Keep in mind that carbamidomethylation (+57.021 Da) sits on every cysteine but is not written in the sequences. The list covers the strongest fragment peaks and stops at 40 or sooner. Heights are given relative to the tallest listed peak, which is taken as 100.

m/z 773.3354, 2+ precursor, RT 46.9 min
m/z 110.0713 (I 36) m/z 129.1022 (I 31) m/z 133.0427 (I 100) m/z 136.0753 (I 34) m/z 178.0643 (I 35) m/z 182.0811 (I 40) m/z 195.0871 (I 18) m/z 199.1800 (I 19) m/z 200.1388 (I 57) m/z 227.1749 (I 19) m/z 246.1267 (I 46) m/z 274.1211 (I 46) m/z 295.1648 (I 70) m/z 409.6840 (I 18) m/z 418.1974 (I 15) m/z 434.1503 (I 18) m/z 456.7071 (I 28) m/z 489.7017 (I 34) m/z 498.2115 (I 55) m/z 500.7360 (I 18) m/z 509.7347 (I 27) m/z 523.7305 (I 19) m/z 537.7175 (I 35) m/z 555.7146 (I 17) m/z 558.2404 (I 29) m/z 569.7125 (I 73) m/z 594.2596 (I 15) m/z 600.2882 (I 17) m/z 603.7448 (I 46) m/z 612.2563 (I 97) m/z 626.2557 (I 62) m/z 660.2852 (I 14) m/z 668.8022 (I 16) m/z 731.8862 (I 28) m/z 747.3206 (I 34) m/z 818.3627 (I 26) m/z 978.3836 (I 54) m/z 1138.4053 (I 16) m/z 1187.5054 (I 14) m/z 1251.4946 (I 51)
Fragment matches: imm(H) = 110.07, imm(C(cam)) = 133.04, imm(Y) = 136.08, y1 = 182.08, b2 = 195.09, internal-LL-CO = 199.18, internal-LL = 227.17, internal-CL-CO = 246.13, internal-CL = 274.12, y2 = 295.16, b6 2+ = 409.68, internal-CCL = 434.15, b7 2+ = 489.70, b8 2+ = 569.71, b4 = 600.29, b9 2+ = 626.26, b5 = 747.32, b6 = 818.36, b7 = 978.38, b8 = 1138.41, b9-CH4SO = 1187.51, b9 = 1251.49
Rank 1: HGK[GG]YM[Oxidation]ACCLLY
Chance of being right: 99%
Mods: a diglycine remnant of ubiquitin on K3 and oxidation on M5
Molecular formula: C66H100N18O19S3
Calculated mass: 1544.6574 Da
Bond coverage: 8 of 10
Observed mass: 1544.656 Da
Order not fixed by the main ion series: H1-G2, K3-Y4

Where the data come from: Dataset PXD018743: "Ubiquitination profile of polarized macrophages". The sample was prepared from Mus musculus. Recorded for this sample: material: macrophages; treatment: vehicle (PBS); extract: K-ε-GG ubiquitin remnant peptide enrichment. Proteins were subjected to digestion with trypsin. Instrument used: Q Exactive. Fragmentation used: HCD.